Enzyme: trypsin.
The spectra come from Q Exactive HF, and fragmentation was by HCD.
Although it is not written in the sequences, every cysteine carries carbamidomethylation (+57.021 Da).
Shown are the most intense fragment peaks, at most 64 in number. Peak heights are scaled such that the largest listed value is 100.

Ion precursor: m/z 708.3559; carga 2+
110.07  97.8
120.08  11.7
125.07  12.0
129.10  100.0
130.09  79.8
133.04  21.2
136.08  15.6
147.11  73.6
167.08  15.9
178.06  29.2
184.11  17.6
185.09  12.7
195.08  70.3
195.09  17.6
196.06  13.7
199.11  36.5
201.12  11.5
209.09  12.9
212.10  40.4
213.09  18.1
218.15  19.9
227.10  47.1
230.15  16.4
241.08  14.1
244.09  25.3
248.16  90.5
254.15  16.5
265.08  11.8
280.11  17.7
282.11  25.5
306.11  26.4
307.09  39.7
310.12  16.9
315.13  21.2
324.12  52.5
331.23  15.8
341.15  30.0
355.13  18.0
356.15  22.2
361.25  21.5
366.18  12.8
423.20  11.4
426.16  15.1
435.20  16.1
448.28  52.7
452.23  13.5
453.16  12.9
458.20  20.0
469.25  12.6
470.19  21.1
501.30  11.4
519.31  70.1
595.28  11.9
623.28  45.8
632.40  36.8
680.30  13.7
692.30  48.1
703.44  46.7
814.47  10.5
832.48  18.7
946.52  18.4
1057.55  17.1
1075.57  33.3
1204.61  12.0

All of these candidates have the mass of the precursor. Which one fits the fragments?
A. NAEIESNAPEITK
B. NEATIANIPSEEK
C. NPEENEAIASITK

NPEENEAIASITK, listed as C. Count of matched b and y ions: 4 for A, 3 for B and 14 for C.

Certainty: 0.99
Fragment assignments: y1 = 147.11 | y2 = 248.16 | y3 = 361.25 | y4 = 448.28 | y5 = 519.31 | y6 = 632.40 | y7 = 703.44 | y8 = 832.48 | y9 = 946.52 | y10 = 1075.57 | y11 = 1204.61 | b2 = 212.10 | b3 = 341.15 | b4 = 470.19 | y1-H2O = 129.10 | y1-NH3 = 130.09 | y2-H2O = 230.15 | y5-H2O = 501.30 | y8-H2O = 814.47 | y10-H2O = 1057.55 | b2-NH3 = 195.08 | b3-NH3 = 324.12 | b4-NH3 = 453.16 | a2 = 184.11 | PE-CO internal = 199.11 | SI internal = 201.12 | PE-H2O internal = 209.09 | PE internal = 227.10 | EN internal = 244.09 | NEA internal = 315.13 | PEE internal = 356.15